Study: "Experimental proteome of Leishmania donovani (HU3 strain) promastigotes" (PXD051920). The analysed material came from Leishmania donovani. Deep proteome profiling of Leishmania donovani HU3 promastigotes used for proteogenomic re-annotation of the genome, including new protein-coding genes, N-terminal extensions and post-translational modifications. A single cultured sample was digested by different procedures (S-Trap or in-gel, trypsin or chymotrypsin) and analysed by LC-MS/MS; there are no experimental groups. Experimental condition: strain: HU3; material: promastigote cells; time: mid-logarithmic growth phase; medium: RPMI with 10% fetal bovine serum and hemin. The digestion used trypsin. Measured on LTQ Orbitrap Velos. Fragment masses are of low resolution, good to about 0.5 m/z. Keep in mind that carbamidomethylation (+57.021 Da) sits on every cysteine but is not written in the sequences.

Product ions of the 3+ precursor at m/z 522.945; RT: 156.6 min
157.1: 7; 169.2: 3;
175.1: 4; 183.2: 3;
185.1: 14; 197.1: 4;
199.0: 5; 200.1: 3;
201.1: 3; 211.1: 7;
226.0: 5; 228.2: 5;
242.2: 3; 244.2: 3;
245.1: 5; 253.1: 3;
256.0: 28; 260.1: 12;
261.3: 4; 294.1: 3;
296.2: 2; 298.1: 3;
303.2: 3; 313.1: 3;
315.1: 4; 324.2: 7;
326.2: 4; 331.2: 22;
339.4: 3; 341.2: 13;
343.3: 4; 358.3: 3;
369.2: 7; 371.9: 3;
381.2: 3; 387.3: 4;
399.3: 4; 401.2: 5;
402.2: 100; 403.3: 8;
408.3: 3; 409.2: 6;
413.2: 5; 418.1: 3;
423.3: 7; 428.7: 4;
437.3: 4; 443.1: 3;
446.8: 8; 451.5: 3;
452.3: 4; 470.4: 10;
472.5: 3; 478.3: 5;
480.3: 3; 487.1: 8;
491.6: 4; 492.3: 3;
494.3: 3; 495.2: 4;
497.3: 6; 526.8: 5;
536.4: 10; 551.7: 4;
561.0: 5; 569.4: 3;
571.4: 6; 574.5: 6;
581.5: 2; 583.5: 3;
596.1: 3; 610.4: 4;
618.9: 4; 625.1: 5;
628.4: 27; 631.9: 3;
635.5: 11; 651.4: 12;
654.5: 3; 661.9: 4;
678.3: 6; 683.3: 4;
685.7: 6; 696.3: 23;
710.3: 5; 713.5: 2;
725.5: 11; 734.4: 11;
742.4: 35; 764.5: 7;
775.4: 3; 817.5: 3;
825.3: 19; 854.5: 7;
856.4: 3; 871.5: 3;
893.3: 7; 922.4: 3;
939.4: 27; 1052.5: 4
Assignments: y2 +LK (260.1) | y3 +A (331.2) | y4 +A (402.2) | y6 +LL (628.4) | y7 +N (742.4) | y8 +E (871.5) | b4 (409.2) | b6 +DT (625.1) | b7 +A (696.3) | b8 +E (825.3) | b9 +N (939.4) | b9^2 (470.4) | b10 +L (1052.5) | y5-H2O (497.3) | y4 M+1 (403.3)
Peptide call: DGVHDTAENLLAALK
Posterior probability: 0.99
Elemental formula: C67H111N19O24; Monoisotopic mass: 1565.8049 Da; Matched intensity: 42%; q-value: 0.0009; Precursor neutral mass: 1565.813 Da; Residues whose order the peaks leave open: D1-H4, D5-T6, L14-K15